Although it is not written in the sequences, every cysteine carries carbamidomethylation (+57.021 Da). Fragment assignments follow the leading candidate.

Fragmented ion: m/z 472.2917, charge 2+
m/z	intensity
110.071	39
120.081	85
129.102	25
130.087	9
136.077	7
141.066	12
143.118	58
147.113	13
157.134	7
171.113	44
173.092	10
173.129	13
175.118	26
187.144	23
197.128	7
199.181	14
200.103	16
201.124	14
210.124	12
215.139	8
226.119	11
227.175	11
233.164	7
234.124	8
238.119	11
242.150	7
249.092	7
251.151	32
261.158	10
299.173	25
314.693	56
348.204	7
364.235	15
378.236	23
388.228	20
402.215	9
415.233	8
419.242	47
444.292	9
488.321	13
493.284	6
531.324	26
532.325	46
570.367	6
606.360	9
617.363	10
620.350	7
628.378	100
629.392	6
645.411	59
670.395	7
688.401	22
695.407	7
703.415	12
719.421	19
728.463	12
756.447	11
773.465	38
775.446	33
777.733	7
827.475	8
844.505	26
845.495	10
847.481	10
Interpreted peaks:
imm. F 120.081
a2 143.118
b2 171.113
y1 175.118
IL-CO internal 199.181
AQ internal 200.103
IL internal 227.175
QI internal 242.150
b3 299.173
y5-NH3++ 314.693
y3-NH3 402.215
y3 419.242
y4 532.325
y5-NH3 628.378
y5 645.411
y6-NH3 756.447
y6 773.465
y7-NH3 827.475
y7 844.505
Proposed peptide: VAQILPFR
Match probability: 99%
Modifications: none; Elemental formula: C45H74N12O10; Calculated monoisotopic mass: 942.5651 Da; Error: +4.0 ppm; Intensity explained: 54%; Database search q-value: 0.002; Protein match: GDH/6PGL endoplasmic bifunctional protein (H6pd, Q8CFX1); Position in protein: 208-215; Organism: Mus musculus; Termini: one end was not made by the enzyme; Stretches of unproven order: P6-F7

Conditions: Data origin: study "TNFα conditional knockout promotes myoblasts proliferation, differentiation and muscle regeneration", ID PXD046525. Source organism: Mus musculus. Sample conditions: material: primary myoblasts; genotype: floxed control (Tnf flox); time: 2 days differentiation; extract: cytoplasmic protein fraction. The peptides come from proteins digested with trypsin. These are HCD spectra acquired on Orbitrap Exploris 480.